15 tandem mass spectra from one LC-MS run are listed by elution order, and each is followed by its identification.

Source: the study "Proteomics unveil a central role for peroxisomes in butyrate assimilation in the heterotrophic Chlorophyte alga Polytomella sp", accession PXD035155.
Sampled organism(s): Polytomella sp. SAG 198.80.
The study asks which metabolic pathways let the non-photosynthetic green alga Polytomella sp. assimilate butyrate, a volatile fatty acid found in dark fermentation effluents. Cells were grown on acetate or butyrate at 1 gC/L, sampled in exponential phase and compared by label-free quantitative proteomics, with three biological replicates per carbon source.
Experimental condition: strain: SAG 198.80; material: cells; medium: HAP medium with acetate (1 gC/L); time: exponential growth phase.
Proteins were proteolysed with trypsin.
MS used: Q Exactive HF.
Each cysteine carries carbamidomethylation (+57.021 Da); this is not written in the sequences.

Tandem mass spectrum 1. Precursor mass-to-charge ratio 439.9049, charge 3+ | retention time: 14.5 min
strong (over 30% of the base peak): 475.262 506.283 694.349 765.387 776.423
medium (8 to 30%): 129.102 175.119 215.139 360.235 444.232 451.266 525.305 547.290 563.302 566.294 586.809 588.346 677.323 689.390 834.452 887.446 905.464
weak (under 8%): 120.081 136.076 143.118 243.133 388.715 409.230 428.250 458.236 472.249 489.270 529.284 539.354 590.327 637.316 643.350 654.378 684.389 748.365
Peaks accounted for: 175.119 = y1, 360.235 = y3, 388.715 = y7^2, 444.232 = y8-H2O^2, 458.236 = y4-NH3, 475.262 = y4, 588.346 = y5, 689.390 = y6, 776.423 = y7, 887.446 = y8-H2O, 905.464 = y8
Ranked matches:
#1 EAVLESTIDGKR | confident, 99%
PTMs: none
Precursor mass error: -0.5 ppm

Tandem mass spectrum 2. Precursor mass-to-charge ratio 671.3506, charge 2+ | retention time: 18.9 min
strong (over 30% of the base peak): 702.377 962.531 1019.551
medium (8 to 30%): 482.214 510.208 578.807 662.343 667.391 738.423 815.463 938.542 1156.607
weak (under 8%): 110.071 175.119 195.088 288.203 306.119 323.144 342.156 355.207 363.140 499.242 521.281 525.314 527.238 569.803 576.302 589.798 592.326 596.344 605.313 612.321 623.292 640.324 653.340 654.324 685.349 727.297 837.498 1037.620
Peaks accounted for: 110.071 = imm. H, 175.119 = y1, 195.088 = GH internal, 288.203 = y2, 306.119 = b3-NH3, 323.144 = b3, 342.156 = HGF internal, 363.140 = b4-NH3, 499.242 = a5, 510.208 = b5-NH3, 527.238 = b5, 569.803 = y10-H2O^2, 578.807 = y10^2, 612.321 = a6, 623.292 = b6-NH3, 640.324 = b6, 662.343 = precursor-H2O^2, 685.349 = y6-NH3, 702.377 = y6, 815.463 = y7, 962.531 = y8, 1019.551 = y9, 1156.607 = y10
Ranked matches:
#1 QGHGFIPTSELR | confident, 99%
PTMs: none
Precursor mass error: +2.2 ppm
Looks chimeric with: LTSSASQSGSAVTVAAAAVHAK (3+), giving 355.207 = y3, 525.314 = y5, 667.391 = y7, 738.423 = y8, 837.498 = y9, 938.542 = y10

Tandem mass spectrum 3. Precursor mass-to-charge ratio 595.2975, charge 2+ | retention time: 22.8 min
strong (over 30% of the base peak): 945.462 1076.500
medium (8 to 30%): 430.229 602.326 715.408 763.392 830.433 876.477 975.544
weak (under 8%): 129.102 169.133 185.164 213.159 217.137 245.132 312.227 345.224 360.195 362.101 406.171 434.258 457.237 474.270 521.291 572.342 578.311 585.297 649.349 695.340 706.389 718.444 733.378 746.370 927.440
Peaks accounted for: 129.102 = y1-H2O, 217.137 = a2, 245.132 = b2, 585.297 = y5-NH3, 602.326 = y5, 830.433 = y7, 945.462 = y8, 1076.500 = y9
Ranked matches:
#1 IMDVEIMNPK | probable, 90%
PTMs: none
Precursor mass error: -6.6 ppm
Looks chimeric with: VLVLNAGSSSLK (2+), giving 213.159 = b2, 312.227 = b3, 434.258 = y4, 521.291 = y5, 578.311 = y6, 649.349 = y7

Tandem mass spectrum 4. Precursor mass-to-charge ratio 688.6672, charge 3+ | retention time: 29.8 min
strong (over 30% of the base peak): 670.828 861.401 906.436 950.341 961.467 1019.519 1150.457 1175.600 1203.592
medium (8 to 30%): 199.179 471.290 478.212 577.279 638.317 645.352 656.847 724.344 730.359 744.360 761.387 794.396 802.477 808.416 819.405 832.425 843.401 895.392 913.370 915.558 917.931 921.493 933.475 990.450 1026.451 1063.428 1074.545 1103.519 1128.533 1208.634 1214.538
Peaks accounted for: 478.212 = y4, 577.279 = y5, 670.828 = b11^2, 724.344 = y6, 744.360 = b12^2, 761.387 = b6, 832.425 = b7, 843.401 = y7-H2O, 861.401 = y7, 933.475 = a8, 961.467 = b8, 990.450 = y8, 1074.545 = b9, 1103.519 = y9, 1175.600 = a10, 1203.592 = b10
Ranked matches:
#1 VREFTQAEIEHFVSEDK | confident, 99%
PTMs: none
Precursor mass error: -7.8 ppm

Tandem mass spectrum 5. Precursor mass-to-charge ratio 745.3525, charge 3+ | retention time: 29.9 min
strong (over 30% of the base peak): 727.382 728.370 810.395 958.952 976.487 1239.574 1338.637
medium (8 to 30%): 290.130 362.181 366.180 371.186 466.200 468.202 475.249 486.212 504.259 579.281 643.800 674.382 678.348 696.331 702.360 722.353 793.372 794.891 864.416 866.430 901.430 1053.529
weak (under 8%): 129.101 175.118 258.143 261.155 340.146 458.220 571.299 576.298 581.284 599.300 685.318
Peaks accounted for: 129.101 = y1-H2O, 258.143 = y2-NH3, 290.130 = a2, 362.181 = y6^2, 458.220 = y4-NH3, 475.249 = y4, 576.298 = y5, 793.372 = y7-NH3, 794.891 = y14^2, 810.395 = y7, 958.952 = y18^2, 1053.529 = y9, 1239.574 = y11, 1338.637 = y12
Ranked matches:
#1 MWDAAAHLVADDKSFTAEQK | probable, 90%
PTMs: none
Precursor mass error: -5.2 ppm

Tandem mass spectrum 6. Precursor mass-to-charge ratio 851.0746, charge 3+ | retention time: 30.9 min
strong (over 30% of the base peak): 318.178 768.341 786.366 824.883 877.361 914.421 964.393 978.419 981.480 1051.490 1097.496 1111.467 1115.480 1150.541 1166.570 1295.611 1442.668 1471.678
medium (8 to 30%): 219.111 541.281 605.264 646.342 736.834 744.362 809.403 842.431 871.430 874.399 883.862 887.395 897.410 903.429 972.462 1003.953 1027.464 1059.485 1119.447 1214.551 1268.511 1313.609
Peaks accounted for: 219.111 = b2, 318.178 = b3, 605.264 = y5, 768.341 = y14^2, 786.366 = b8-H2O, 824.883 = y15^2, 842.431 = b16-H2O^2, 914.421 = y9-CH4SO, 978.419 = y9, 1003.953 = y19^2, 1059.485 = y20-NH3^2, 1115.480 = y10, 1214.551 = y11, 1313.609 = y12-CH4SO, 1471.678 = y14-CH4SO
Ranked matches:
#1 AFVVQSDGVIGTYVHQSSAPEM(+15.99)GR | probable, 90%
PTMs: oxidation on M22
Precursor mass error: -6.0 ppm

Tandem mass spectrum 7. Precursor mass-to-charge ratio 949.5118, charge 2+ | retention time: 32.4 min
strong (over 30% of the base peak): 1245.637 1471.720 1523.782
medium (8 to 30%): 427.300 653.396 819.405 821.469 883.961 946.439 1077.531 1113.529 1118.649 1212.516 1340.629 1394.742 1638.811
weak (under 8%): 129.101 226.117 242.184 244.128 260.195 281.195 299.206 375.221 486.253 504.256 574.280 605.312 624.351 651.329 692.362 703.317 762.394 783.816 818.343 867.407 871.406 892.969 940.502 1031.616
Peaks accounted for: 242.184 = y2-H2O, 244.128 = DK internal, 260.195 = y2, 281.195 = b3-H2O, 299.206 = b3, 375.221 = y3, 427.300 = b4, 486.253 = y4-H2O, 504.256 = y4, 574.280 = PLSEF internal, 624.351 = b12^2, 651.329 = y5, 653.396 = b6, 762.394 = b14^2, 867.407 = y7, 883.961 = b16^2, 940.502 = precursor-H2O^2, 1031.616 = b10, 1077.531 = y9, 1118.649 = b11, 1245.637 = y11, 1394.742 = b13, 1471.720 = y13, 1523.782 = b14, 1638.811 = b15
Ranked matches:
#1 KGLKPEPAPLSEFEDKL | confident, 99%
PTMs: none
Precursor mass error: -5.6 ppm

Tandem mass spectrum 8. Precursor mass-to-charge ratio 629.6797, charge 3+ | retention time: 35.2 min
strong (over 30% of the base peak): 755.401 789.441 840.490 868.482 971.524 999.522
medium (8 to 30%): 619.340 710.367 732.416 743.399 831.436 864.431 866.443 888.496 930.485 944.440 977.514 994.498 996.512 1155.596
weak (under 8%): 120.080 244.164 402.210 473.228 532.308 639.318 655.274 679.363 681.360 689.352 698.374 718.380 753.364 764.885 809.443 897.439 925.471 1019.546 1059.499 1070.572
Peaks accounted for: 532.308 = y6, 619.340 = y7, 681.360 = b6-NH3, 698.374 = b6, 732.416 = y8, 755.401 = b7, 764.885 = y16-H2O^2, 789.441 = y9, 809.443 = y17^2, 840.490 = a8, 868.482 = b8, 888.496 = y10, 971.524 = a9, 999.522 = b9, 1019.546 = y11, 1155.596 = b11
Ranked matches:
#1 RLAVEEGLMVGISSGAAVK | confident, 99%
PTMs: none
Precursor mass error: -6.5 ppm

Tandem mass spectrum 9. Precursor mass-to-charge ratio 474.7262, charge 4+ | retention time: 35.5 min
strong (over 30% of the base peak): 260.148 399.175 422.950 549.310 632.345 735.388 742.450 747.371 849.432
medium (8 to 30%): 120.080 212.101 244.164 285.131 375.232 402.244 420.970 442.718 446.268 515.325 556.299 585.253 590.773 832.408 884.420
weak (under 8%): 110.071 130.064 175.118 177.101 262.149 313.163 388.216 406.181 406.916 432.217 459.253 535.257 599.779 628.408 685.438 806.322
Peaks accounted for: 110.071 = imm. H, 120.080 = imm. F, 175.118 = y1, 262.149 = y2, 285.131 = b2, 375.232 = y3, 399.175 = b3, 442.718 = y7^2, 446.268 = y4, 535.257 = y9^2, 585.253 = b4, 590.773 = y10-H2O^2, 599.779 = y10^2, 632.345 = y5, 747.371 = y6
Ranked matches:
#1 FHNWLENAHDWAISR | confident, 99%
PTMs: none
Precursor mass error: -5.6 ppm

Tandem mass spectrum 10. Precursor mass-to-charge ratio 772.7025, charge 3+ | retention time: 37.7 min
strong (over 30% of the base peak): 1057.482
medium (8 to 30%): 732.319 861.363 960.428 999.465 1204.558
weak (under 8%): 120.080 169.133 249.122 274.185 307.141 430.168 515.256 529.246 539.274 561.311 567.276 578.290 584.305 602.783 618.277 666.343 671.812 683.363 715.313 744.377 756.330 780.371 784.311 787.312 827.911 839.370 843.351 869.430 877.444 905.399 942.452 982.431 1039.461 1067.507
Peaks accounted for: 120.080 = imm. F, 274.185 = y2, 529.246 = y9^2, 567.276 = b6-NH3, 584.305 = b6, 602.783 = y10^2, 618.277 = y5, 666.343 = b7-NH3, 683.363 = b7, 732.319 = y6, 843.351 = y7-H2O, 861.363 = y7, 960.428 = y8, 982.431 = b10-NH3, 999.465 = b10, 1039.461 = y9-H2O, 1057.482 = y9, 1204.558 = y10
Ranked matches:
#1 VLANADVSNDLFPVENNDDVR | confident, 99%
PTMs: none
Precursor mass error: -7.5 ppm

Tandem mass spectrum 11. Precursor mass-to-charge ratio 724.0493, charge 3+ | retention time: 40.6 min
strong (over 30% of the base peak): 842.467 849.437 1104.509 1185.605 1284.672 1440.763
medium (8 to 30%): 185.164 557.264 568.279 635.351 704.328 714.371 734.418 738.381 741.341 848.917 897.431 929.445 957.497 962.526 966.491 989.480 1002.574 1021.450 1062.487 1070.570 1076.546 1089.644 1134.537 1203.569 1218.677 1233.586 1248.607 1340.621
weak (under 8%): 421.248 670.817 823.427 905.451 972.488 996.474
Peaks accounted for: 185.164 = a2, 842.467 = y7, 905.451 = y17-NH3^2, 957.497 = y8, 1070.570 = y9, 1185.605 = y10, 1284.672 = y11, 1440.763 = y13
Ranked matches:
#1 VIMASEVGVVDIDPEDVVRK | probable, 90%
PTMs: none
Precursor mass error: -4.2 ppm

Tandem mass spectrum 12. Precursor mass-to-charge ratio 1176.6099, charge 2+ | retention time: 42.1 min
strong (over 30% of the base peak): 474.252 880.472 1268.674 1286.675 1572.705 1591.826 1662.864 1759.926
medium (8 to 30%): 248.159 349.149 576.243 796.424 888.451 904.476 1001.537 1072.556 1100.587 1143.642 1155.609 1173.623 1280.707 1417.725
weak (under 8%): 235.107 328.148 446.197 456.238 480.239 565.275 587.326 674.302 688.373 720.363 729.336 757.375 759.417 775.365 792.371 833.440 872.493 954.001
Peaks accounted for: 235.107 = b2, 248.159 = y2, 328.148 = PET internal, 349.149 = b3, 446.197 = b4, 456.238 = y4-H2O, 474.252 = y4, 480.239 = PAPVD internal, 576.243 = b5-NH3, 587.326 = y5, 688.373 = y6, 759.417 = y7, 796.424 = y15^2, 872.493 = y8, 880.472 = y17^2, 954.001 = y18^2, 1143.642 = y11, 1280.707 = y12, 1591.826 = y15, 1662.864 = y16, 1759.926 = y17
Ranked matches:
#1 YANPFPAPVDHSALLATLPETK | confident, 99%
PTMs: none
Precursor mass error: -4.6 ppm

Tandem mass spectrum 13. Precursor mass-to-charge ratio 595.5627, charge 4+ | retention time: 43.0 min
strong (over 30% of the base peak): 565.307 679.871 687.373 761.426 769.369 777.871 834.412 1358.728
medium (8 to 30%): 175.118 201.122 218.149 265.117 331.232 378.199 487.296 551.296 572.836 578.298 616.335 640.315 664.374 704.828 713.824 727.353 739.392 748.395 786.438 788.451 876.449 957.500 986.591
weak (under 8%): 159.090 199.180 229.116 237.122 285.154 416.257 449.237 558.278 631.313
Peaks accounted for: 159.090 = imm. W, 175.118 = y1, 201.122 = a2, 229.116 = b2, 565.307 = y5, 664.374 = y6, 679.871 = y13^2, 739.392 = y14-H2O^2, 748.395 = y14^2, 761.426 = y7, 876.449 = y8, 1358.728 = y13
Ranked matches:
#1 DLADVWLAHPVGTKDPVFVSGR | probable, 90%
PTMs: none
Precursor mass error: -7.0 ppm

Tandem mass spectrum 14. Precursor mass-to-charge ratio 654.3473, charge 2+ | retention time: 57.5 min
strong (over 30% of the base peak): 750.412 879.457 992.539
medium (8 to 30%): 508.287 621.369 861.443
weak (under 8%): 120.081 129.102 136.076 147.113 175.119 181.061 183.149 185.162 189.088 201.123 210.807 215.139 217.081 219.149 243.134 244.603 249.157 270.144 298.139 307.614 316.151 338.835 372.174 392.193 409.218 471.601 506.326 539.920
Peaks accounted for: 120.081 = imm. F, 175.119 = y1, 189.088 = a2, 215.139 = LE-CO internal, 217.081 = b2, 243.134 = LE internal, 298.139 = b3-H2O, 316.151 = b3, 372.174 = LEE internal, 392.193 = y3-NH3, 409.218 = y3, 508.287 = y4, 621.369 = y5, 750.412 = y6, 861.443 = y7-H2O, 879.457 = y7, 992.539 = y8
Ranked matches:
#1 ESVLEELVSFR | confident, 99%
PTMs: none
Precursor mass error: +2.4 ppm

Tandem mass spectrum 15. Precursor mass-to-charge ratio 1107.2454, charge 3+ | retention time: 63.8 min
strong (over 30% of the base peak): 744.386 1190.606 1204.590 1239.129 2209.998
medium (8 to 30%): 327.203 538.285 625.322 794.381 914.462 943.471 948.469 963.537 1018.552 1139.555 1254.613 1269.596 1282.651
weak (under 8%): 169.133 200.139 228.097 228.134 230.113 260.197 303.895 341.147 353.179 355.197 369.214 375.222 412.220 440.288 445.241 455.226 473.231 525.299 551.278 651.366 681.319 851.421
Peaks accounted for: 228.097 = b3-H2O, 228.134 = AGV internal, 230.113 = TAG internal, 260.197 = y2, 327.203 = GVGL internal, 375.222 = y3, 445.241 = a6, 455.226 = b6-H2O, 473.231 = b6, 538.285 = y4, 625.322 = b8-H2O, 651.366 = y5, 963.537 = y8, 1190.606 = y20^2, 1239.129 = y21^2, 1282.651 = y22^2
Ranked matches:
#1 GSTAGVGLISPPPHHDIYSIEDLAQLIYDLK | probable, 90%
PTMs: none
Precursor mass error: +0.2 ppm